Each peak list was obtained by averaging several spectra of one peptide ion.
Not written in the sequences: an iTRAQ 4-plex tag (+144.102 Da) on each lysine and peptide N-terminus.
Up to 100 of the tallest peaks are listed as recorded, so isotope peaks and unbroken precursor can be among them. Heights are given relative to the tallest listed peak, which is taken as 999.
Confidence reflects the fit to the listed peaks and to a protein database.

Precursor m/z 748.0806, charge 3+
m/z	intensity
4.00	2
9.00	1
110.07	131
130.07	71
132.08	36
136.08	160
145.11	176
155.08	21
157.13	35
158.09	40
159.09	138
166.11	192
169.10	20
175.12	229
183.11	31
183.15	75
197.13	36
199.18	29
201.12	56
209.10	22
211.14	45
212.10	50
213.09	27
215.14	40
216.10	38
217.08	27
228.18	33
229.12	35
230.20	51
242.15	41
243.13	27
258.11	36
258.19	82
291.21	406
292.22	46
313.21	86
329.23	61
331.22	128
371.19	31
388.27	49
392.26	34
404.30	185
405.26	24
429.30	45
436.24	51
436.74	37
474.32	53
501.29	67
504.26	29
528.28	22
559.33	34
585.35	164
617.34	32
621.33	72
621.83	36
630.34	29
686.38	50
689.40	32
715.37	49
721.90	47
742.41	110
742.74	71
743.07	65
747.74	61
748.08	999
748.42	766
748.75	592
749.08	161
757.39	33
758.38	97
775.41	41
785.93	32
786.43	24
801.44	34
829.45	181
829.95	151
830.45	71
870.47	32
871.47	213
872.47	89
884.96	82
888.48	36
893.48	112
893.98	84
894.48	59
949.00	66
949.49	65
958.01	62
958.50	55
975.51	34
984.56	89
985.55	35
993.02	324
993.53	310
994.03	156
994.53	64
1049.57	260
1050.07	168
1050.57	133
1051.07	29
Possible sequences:
#1 LAQQSQALQELISELDRR: 99%
Share of listed intensity explained: 71%
Bond coverage: 14 of 17
Annotation:
  145.11 cleaved tag
  158.09 y1-NH3
  166.11 y2(2+)
  175.12 y1
  183.11 int. IS-H2O
  201.12 int. IS
  215.14 int. EL-CO
  216.10 int. QS
  217.08 int. SE
  229.12 int. LD
  230.20 a1
  242.15 int. LQ
  243.13 int. EL
  258.11 int. QE
  258.19 b1
  313.21 y2-H2O
  329.23 b2
  331.22 y2
  371.19 int. LQE
  429.30 a3
  501.29 y8(2+)
  559.33 y4
  585.35 b4
  621.33 y10-NH3(2+)
  621.83 y10-NH3(2+) M+1
  686.38 y11(2+)
  721.90 y12(2+)
  742.41 parent-NH3(3+)
  742.74 parent-NH3(3+) M+1
  743.07 parent-NH3(3+) M+2
  748.08 parent(3+)
  748.42 parent(3+) M+1
  748.75 parent(3+) M+2
  749.08 parent(3+) M+3
  757.39 y6-H2O
  758.38 y6-NH3
  775.41 y6
  785.93 y13(2+)
  786.43 y13(2+) M+1
  829.45 y14(2+)
  829.95 y14(2+) M+1
  830.45 y14(2+) M+2
  870.47 y7-H2O
  871.47 b7
  872.47 b7 M+1
  884.96 y15-NH3(2+)
  888.48 y7
  893.48 y15(2+)
  893.98 y15(2+) M+1
  894.48 y15(2+) M+2
  949.00 y16-NH3(2+)
  949.49 y16-NH3(2+) M+1
  984.56 b8
  985.55 b8 M+1
  993.02 y17(2+)
  993.53 y17(2+) M+1
  994.03 y17(2+) M+2
  994.53 y17(2+) M+3

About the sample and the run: Sample from Plasmodium falciparum. Fragmentation type: HCD.